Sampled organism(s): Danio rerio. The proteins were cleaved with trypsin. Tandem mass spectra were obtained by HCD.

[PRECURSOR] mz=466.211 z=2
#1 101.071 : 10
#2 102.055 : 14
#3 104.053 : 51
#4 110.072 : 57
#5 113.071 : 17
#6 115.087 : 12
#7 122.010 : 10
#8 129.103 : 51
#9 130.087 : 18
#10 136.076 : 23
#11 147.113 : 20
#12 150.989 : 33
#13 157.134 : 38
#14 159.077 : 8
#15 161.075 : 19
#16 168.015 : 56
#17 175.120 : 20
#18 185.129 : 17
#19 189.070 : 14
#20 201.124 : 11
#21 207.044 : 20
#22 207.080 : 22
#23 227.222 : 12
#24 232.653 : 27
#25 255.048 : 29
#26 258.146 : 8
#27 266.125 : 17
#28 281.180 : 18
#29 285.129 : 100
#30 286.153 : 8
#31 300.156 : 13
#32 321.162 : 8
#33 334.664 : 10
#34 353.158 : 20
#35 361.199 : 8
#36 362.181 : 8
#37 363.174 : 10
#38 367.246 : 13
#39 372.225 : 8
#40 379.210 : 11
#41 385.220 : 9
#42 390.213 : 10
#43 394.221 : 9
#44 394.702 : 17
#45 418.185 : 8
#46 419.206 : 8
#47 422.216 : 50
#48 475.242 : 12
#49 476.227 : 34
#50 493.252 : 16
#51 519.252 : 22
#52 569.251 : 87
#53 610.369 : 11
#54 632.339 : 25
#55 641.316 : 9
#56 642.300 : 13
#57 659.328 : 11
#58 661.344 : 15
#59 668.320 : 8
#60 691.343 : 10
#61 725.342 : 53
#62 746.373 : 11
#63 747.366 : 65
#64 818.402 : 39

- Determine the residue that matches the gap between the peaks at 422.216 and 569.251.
  Gap: 147.035 | Match: methionine (M) with oxidation | Residue mass: 147.035

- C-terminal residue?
  The residue is glycine (G).

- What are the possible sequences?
  HQGVM[Oxidation]VGMG (fairly confident, 95%)

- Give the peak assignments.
  285.129: b5^2
569.251: b5
110.072: immonium H
725.342: b7
104.053: immonium M
422.216: b4
207.080: y2
266.125: b2
661.344: b7-64
189.070: y2-18
334.664: b6^2
101.071: immonium Q
363.174: y4
394.221: a4
668.320: b6